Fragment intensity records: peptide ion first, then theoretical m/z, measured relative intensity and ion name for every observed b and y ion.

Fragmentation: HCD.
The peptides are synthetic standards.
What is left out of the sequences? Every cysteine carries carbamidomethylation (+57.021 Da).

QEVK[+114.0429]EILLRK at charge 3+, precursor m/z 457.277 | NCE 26
x:147.113 abundance:0.05 ion:y1+
x:208.653 abundance:0.02 ion:y3++
x:258.108 abundance:0.08 ion:b2+
x:265.195 abundance:0.17 ion:y4++
x:300.161 abundance:0.01 ion:b4++
x:303.214 abundance:0.08 ion:y2+
x:321.737 abundance:0.31 ion:y5++
x:357.177 abundance:0.03 ion:b3+
x:364.682 abundance:0.01 ion:b5++
x:386.258 abundance:0.10 ion:y6++
x:416.298 abundance:0.61 ion:y3+
x:421.224 abundance:0.02 ion:b6++
x:507.327 abundance:0.26 ion:y7++
x:529.382 abundance:1.00 ion:y4+
x:556.861 abundance:0.45 ion:y8++
x:612.359 abundance:0.09 ion:b9++
x:621.382 abundance:0.17 ion:y9++
x:642.466 abundance:0.26 ion:y5+
x:728.357 abundance:0.03 ion:b5+
x:771.509 abundance:0.11 ion:y6+
x:841.441 abundance:0.02 ion:b6+

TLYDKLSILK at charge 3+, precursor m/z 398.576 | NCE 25
x:147.113 abundance:0.12 ion:y1+
x:187.144 abundance:0.83 ion:y3++
x:215.139 abundance:0.14 ion:b2+
x:260.197 abundance:0.06 ion:y2+
x:351.250 abundance:0.08 ion:y6++
x:373.281 abundance:0.02 ion:y3+
x:408.763 abundance:0.09 ion:y7++
x:460.313 abundance:0.10 ion:y4+
x:490.295 abundance:1.00 ion:y8++
x:546.837 abundance:0.18 ion:y9++
x:573.397 abundance:0.11 ion:y5+
x:701.492 abundance:0.10 ion:y6+
x:816.519 abundance:0.12 ion:y7+
x:979.582 abundance:0.01 ion:y8+

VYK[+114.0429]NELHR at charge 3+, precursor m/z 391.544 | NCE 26
x:156.593 abundance:0.04 ion:y2++
x:175.119 abundance:0.32 ion:y1+
x:213.135 abundance:0.09 ion:y3++
x:263.139 abundance:0.10 ion:b2+
x:312.178 abundance:0.54 ion:y2+
x:334.677 abundance:0.06 ion:y5++
x:425.262 abundance:0.33 ion:y3+
x:455.746 abundance:0.62 ion:y6++
x:499.756 abundance:0.04 ion:b7++
x:505.277 abundance:0.06 ion:b3+
x:537.278 abundance:1.00 ion:y7++
x:554.305 abundance:0.26 ion:y4+
x:668.347 abundance:0.80 ion:y5+
x:748.362 abundance:0.04 ion:b5+
x:910.485 abundance:0.03 ion:y6+

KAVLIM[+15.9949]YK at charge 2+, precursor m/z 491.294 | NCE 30
x:147.113 abundance:0.22 ion:y1+
x:200.139 abundance:0.20 ion:b2+
x:299.208 abundance:0.15 ion:b3+
x:310.176 abundance:0.24 ion:y2+
x:336.709 abundance:0.02 ion:b6++
x:391.728 abundance:0.02 ion:y6++
x:412.292 abundance:0.10 ion:b4+
x:457.212 abundance:0.37 ion:y3+
x:525.376 abundance:0.10 ion:b5+
x:570.296 abundance:0.44 ion:y4+
x:683.380 abundance:0.66 ion:y5+
x:782.448 abundance:0.95 ion:y6+
x:835.475 abundance:0.07 ion:b7+
x:853.485 abundance:1.00 ion:y7+

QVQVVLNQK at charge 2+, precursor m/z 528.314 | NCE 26
x:147.113 abundance:0.12 ion:y1+
x:228.134 abundance:0.34 ion:b2+
x:275.171 abundance:0.08 ion:y2+
x:356.193 abundance:0.15 ion:b3+
x:389.214 abundance:0.38 ion:y3+
x:414.751 abundance:0.06 ion:y7++
x:455.261 abundance:0.10 ion:b4+
x:502.298 abundance:0.77 ion:y4+
x:554.330 abundance:0.06 ion:b5+
x:601.367 abundance:1.00 ion:y5+
x:700.435 abundance:0.69 ion:y6+
x:828.494 abundance:0.91 ion:y7+
x:927.562 abundance:0.09 ion:y8+

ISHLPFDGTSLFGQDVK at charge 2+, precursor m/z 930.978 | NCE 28
x:147.113 abundance:0.03 ion:y1+
x:246.181 abundance:0.07 ion:y2+
x:338.182 abundance:0.81 ion:b3+
x:361.208 abundance:0.02 ion:y3+
x:451.266 abundance:0.67 ion:b4+
x:489.267 abundance:0.02 ion:y4+
x:546.288 abundance:0.08 ion:y5+
x:693.357 abundance:0.07 ion:y6+
x:695.388 abundance:0.02 ion:b6+
x:705.849 abundance:0.03 ion:y13++
x:762.391 abundance:0.05 ion:y14++
x:806.441 abundance:0.02 ion:y7+
x:808.391 abundance:0.02 ion:b15++
x:810.414 abundance:0.05 ion:b7+
x:830.920 abundance:0.15 ion:y15++
x:874.436 abundance:0.06 ion:y16++
x:893.473 abundance:0.03 ion:y8+
x:968.484 abundance:0.01 ion:b9+
x:1051.542 abundance:0.16 ion:y10+
x:1055.516 abundance:0.01 ion:b10+
x:1166.569 abundance:0.07 ion:y11+
x:1168.600 abundance:0.02 ion:b11+
x:1313.637 abundance:0.03 ion:y12+
x:1315.668 abundance:0.02 ion:b12+
x:1410.690 abundance:1.00 ion:y13+
x:1523.774 abundance:0.07 ion:y14+
x:1615.775 abundance:0.02 ion:b15+

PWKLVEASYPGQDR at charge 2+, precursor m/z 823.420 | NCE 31
x:175.119 abundance:0.16 ion:y1+
x:284.139 abundance:0.78 ion:b2+
x:290.146 abundance:0.04 ion:y2+
x:412.234 abundance:0.43 ion:b3+
x:456.253 abundance:0.10 ion:b8++
x:475.226 abundance:0.02 ion:y4+
x:525.318 abundance:0.53 ion:b4+
x:572.279 abundance:0.51 ion:y5+
x:624.387 abundance:0.29 ion:b5+
x:681.854 abundance:0.47 ion:y12++
x:735.342 abundance:0.22 ion:y6+
x:753.429 abundance:0.14 ion:b6+
x:774.894 abundance:0.12 ion:y13++
x:822.374 abundance:0.43 ion:y7+
x:824.466 abundance:0.14 ion:b7+
x:893.411 abundance:0.55 ion:y8+
x:911.499 abundance:0.06 ion:b8+
x:1022.454 abundance:1.00 ion:y9+
x:1074.562 abundance:0.12 ion:b9+
x:1121.522 abundance:0.98 ion:y10+
x:1234.606 abundance:0.75 ion:y11+
x:1362.701 abundance:0.27 ion:y12+
x:1471.722 abundance:0.02 ion:b13+

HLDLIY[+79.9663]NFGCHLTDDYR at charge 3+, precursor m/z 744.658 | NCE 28
x:175.119 abundance:0.08 ion:y1+
x:251.150 abundance:0.52 ion:b2+
x:338.182 abundance:1.00 ion:y2+
x:366.177 abundance:0.13 ion:b3+
x:453.209 abundance:0.12 ion:y3+
x:460.217 abundance:0.09 ion:y7++
x:479.261 abundance:0.07 ion:b4+
x:540.232 abundance:0.03 ion:y8++
x:568.236 abundance:0.03 ion:y4+
x:568.743 abundance:0.08 ion:y9++
x:592.345 abundance:0.11 ion:b5+
x:642.277 abundance:0.03 ion:y10++
x:669.284 abundance:0.19 ion:y5+
x:699.299 abundance:0.02 ion:y11++
x:725.802 abundance:0.12 ion:b11++
x:782.368 abundance:0.20 ion:y6+
x:820.814 abundance:0.13 ion:y12++
x:877.356 abundance:0.08 ion:y13++
x:890.382 abundance:0.06 ion:b14++
x:919.427 abundance:0.10 ion:y7+
x:933.898 abundance:0.11 ion:y14++
x:947.895 abundance:0.50 ion:b15++
x:949.418 abundance:0.07 ion:b7+
x:991.411 abundance:0.46 ion:y15++
x:1047.953 abundance:0.19 ion:y16++
x:1079.458 abundance:0.05 ion:y8+
x:1096.486 abundance:0.06 ion:b8+
x:1136.479 abundance:0.13 ion:y9+
x:1153.508 abundance:0.02 ion:b9+
x:1283.547 abundance:0.06 ion:y10+
x:1397.590 abundance:0.02 ion:y11+

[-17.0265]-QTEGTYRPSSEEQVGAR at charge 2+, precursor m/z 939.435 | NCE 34
x:175.119 abundance:0.32 ion:y1+
x:213.087 abundance:0.04 ion:b2+
x:246.156 abundance:0.04 ion:y2+
x:303.178 abundance:0.08 ion:y3+
x:342.130 abundance:0.05 ion:b3+
x:399.151 abundance:0.06 ion:b4+
x:402.246 abundance:0.06 ion:y4+
x:500.199 abundance:0.18 ion:b5+
x:530.305 abundance:0.20 ion:y5+
x:608.307 abundance:0.04 ion:y11++
x:659.347 abundance:0.15 ion:y6+
x:674.786 abundance:0.03 ion:b12++
x:689.839 abundance:0.06 ion:y12++
x:740.363 abundance:0.02 ion:y13++
x:768.874 abundance:0.51 ion:y14++
x:788.390 abundance:0.03 ion:y7+
x:819.363 abundance:0.29 ion:b7+
x:833.395 abundance:0.03 ion:y15++
x:875.422 abundance:0.09 ion:y8+
x:962.454 abundance:0.09 ion:y9+
x:1003.448 abundance:0.04 ion:b9+
x:1059.506 abundance:1.00 ion:y10+
x:1090.480 abundance:0.05 ion:b10+
x:1219.523 abundance:0.16 ion:b11+
x:1348.565 abundance:0.18 ion:b12+
x:1476.624 abundance:0.15 ion:b13+
x:1575.692 abundance:0.04 ion:b14+
x:1632.714 abundance:0.02 ion:b15+
x:1703.751 abundance:0.07 ion:b16+